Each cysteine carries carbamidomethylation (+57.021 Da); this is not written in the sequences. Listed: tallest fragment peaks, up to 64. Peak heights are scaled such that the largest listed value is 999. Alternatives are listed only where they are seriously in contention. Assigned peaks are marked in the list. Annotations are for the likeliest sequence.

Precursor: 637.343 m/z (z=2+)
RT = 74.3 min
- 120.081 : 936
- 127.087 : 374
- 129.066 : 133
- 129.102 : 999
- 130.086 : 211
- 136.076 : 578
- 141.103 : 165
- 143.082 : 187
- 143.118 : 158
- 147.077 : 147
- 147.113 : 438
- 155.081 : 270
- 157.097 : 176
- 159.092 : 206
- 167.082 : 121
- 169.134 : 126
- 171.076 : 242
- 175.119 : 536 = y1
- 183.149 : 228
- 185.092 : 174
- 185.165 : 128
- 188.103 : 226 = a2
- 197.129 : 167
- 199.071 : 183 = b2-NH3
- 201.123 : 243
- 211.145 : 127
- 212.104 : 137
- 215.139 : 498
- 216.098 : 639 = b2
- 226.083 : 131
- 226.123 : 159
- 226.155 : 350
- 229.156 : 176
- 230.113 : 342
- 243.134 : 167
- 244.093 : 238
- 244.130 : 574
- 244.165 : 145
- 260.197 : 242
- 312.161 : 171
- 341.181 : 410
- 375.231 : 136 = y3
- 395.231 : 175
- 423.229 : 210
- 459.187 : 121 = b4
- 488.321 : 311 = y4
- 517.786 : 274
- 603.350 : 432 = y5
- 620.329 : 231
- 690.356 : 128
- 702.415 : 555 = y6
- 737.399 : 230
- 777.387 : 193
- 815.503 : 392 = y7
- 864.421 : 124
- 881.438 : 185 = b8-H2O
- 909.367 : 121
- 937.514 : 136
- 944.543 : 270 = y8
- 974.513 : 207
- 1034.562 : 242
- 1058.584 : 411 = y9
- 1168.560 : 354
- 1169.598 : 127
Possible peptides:
#1 NTNELVDLVTR 99%
Mods: none
Calculated monoisotopic mass: 1272.6674 Da
Matched intensity: 25%
Bonds covered: 8 of 10
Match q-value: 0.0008
Protein match: 26S proteasome regulatory subunit rpn6 (RPN6, A0ABP0CL82)
Residues: 62-72
Precursor neutral mass: 1272.671 Da

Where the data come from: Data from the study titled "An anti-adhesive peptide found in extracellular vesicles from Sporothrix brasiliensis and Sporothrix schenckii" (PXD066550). Sample origin: Sporothrix sp. The sample was digested using trypsin. Spectra from Orbitrap Exploris 480, fragmentation method HCD.